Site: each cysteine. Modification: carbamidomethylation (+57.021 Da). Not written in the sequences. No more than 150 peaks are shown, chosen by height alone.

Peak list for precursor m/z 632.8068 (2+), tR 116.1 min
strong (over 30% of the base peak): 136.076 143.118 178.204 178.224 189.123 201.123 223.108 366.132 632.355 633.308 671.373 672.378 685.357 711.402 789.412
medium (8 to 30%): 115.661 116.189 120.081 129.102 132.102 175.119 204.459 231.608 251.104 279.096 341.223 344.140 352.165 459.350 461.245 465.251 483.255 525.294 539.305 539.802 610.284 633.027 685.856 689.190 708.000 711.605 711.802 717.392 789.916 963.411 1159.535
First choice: SYDLDPGAGSLGI (prob. 0.99)
Chemical formula: C55H85N13O21
Monoisotopic mass: 1263.5983 Da
Mass error: +0.6 ppm
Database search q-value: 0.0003
Peak annotations:
- 671.373: y8
- 223.108: a2
- 366.132: b3
- 136.076: immonium Y
- 189.123: y2
- 672.378: y8 isotope
- 251.104: b2
- 963.411: b10
- 483.255: int(PGAGSL)
- 132.102: y1

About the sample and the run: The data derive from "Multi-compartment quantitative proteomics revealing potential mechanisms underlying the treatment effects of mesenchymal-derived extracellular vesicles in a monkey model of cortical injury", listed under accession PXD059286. Sampled organism(s): Macaca mulatta. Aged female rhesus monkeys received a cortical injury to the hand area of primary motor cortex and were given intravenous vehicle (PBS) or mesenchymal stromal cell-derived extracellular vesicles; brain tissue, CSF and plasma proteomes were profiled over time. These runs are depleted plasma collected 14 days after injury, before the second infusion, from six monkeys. Conditions of this sample: material: depleted plasma; health: cortical injury of primary motor cortex; time: 14 days after injury (before second infusion). The digest was prepared with trypsin. Instrument used: Orbitrap Fusion Lumos. Fragmentation used: HCD.